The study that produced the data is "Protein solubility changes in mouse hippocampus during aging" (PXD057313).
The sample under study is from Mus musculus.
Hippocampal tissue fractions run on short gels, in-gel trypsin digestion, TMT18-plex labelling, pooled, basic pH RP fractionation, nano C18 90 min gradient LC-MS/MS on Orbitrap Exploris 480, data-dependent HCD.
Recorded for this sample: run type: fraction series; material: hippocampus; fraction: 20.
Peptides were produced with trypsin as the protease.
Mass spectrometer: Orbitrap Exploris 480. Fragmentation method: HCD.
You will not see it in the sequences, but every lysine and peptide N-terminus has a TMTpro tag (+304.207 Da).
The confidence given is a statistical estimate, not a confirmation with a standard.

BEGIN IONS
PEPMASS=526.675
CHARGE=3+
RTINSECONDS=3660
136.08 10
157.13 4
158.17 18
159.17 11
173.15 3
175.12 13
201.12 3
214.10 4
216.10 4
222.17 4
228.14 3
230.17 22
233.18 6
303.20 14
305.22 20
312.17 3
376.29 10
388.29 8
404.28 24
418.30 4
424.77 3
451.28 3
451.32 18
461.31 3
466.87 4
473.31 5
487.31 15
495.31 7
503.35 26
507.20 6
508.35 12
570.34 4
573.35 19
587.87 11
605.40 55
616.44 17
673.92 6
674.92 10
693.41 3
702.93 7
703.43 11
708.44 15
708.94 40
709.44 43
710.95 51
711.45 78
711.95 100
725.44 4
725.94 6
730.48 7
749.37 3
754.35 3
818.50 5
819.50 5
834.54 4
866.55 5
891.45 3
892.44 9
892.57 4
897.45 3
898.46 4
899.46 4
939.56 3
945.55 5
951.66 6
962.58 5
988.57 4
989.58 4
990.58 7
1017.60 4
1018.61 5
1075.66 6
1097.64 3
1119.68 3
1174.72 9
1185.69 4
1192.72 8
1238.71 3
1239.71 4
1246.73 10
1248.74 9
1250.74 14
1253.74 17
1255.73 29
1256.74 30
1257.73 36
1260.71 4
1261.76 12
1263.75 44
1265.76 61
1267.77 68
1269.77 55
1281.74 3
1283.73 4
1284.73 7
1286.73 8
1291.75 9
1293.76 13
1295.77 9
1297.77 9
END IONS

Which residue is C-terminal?
That is lysine (K).

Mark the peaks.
[(451.32, "y1"), (508.35, "y2"), (605.40, "y3"), (303.20, "y3^2"), (424.77, "y5^2"), (962.58, "y6"), (1075.66, "y7"), (1174.72, "y8"), (587.87, "y8^2"), (404.28, "b1"), (503.35, "b2"), (616.44, "b3"), (730.48, "b4"), (487.31, "b6^2"), (945.55, "y6-17"), (376.29, "a1"), (305.22, "whole tag")]

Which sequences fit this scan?
VVLNSRPGK (0.99)

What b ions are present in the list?
b1, b2, b3, b4 and b6.

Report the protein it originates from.
Prostaglandin reductase 2 (Ptgr2, Q8VDQ1), residues 6 to 14.